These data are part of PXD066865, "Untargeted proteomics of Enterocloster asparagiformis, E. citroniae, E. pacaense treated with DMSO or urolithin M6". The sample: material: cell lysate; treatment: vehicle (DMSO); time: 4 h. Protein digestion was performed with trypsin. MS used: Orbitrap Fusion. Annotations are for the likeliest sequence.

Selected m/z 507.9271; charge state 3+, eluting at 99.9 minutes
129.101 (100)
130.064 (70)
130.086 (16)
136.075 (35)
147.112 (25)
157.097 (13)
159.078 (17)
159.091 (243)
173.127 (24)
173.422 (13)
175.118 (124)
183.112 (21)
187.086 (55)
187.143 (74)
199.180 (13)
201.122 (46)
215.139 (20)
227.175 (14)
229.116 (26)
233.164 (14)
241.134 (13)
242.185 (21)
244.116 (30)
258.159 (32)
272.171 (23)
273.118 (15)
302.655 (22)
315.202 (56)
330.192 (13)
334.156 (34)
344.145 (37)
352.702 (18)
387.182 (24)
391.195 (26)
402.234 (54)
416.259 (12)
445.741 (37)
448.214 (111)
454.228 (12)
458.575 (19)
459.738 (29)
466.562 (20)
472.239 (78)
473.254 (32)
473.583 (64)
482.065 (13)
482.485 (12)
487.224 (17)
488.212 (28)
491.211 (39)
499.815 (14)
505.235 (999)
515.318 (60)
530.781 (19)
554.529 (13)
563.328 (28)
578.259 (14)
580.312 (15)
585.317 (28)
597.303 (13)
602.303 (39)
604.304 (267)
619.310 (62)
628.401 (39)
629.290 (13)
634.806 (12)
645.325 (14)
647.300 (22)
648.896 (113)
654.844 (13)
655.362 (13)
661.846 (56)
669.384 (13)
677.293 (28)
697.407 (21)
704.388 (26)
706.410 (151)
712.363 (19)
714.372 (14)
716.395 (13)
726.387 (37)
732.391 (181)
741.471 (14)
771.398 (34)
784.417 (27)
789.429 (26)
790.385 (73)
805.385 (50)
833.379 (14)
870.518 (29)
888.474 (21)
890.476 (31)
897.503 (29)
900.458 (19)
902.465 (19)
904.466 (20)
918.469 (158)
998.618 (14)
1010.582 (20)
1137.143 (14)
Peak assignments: 129.10 is int VG-CO, 157.10 is int VG, 159.08 is int GT, 159.09 is immonium W, 175.12 is y(1), 201.12 is int DL-CO, 229.12 is int DL, 242.19 is b(2), 244.12 is y(5)-H2O++, 273.12 is y(2)-NH3, 302.66 is y(6)++, 334.16 is int FW, 344.15 is int DDL, 387.18 is y(7)-NH3++, 391.20 is y(3), 448.21 is y(4), 454.23 is b(4)-H2O, 459.74 is b(7)++, 472.24 is b(4), 487.22 is y(5)-H2O, 488.21 is y(5)-NH3, 491.21 is int DDLF, 505.24 is y(5), 585.32 is b(5), 604.30 is y(6), 732.39 is b(6), 790.39 is y(7), 890.48 is a(7), 900.46 is b(7)-H2O, 918.47 is b(7)
Putative peptide: IKDDLFWVGGTDR, 0.99
PTMs: none
Formula: C69H104N18O21
Calculated mass: 1520.7623 Da
Error: -1.9 ppm
Explained intensity: 58%
Backbone bonds with an ion: 9 of 12
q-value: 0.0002